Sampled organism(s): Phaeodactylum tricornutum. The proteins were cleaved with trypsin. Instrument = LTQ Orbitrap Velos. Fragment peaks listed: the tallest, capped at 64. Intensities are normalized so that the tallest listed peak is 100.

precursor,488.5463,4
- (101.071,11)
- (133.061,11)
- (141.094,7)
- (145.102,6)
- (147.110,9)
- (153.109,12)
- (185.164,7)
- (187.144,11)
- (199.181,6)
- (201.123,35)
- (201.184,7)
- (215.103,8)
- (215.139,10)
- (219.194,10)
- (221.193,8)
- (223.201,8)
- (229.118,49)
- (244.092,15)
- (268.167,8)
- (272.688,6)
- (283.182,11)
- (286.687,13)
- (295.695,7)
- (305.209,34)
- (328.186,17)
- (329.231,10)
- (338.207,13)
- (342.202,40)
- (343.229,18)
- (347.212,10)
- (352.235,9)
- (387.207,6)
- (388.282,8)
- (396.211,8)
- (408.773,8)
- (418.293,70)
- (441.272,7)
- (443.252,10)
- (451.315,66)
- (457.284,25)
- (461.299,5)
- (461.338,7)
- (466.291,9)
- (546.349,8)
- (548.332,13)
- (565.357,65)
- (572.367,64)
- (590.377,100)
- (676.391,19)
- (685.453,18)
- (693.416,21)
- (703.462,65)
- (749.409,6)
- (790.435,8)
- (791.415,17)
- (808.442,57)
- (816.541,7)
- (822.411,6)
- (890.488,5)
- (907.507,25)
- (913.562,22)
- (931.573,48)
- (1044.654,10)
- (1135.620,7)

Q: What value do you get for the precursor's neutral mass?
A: 1950.156 Da, where the mass equals 4 times (m/z − 1.00728).

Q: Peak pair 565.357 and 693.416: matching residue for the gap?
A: Subtraction gives 128.059, which matches the residue mass of glutamine (Q) (128.059).

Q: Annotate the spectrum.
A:
101.071 → immonium Q
187.144 → int(TI-CO)
201.123 → int(ID-CO)
215.103 → int(VD)
215.139 → int(TI)
229.118 → int(ID)
244.092 → int(DQ)
283.182 → y(2)++
305.209 → tag ion
328.186 → int(DIV)
342.202 → int(IID)
347.212 → y(3)++
396.211 → y(4)-NH3++
418.293 → b(1)
451.315 → y(1)
461.338 → a(2)
548.332 → y(2)-NH3
565.357 → y(2)
572.367 → b(3)-H2O
590.377 → b(3)
676.391 → y(3)-NH3
685.453 → b(4)-H2O
693.416 → y(3)
703.462 → b(4)
790.435 → y(4)-H2O
791.415 → y(4)-NH3
808.442 → y(4)
816.541 → b(5)
890.488 → y(5)-NH3
907.507 → y(5)
913.562 → b(6)-H2O
931.573 → b(6)
1044.654 → b(7)
1135.620 → y(7)

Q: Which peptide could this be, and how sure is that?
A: (+304.21)-LATIIDIVDQNK(+304.21) (confidence 99%)

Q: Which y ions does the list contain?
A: y1, y2, y3, y4, y5 and y7.

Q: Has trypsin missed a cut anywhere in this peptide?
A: No, none.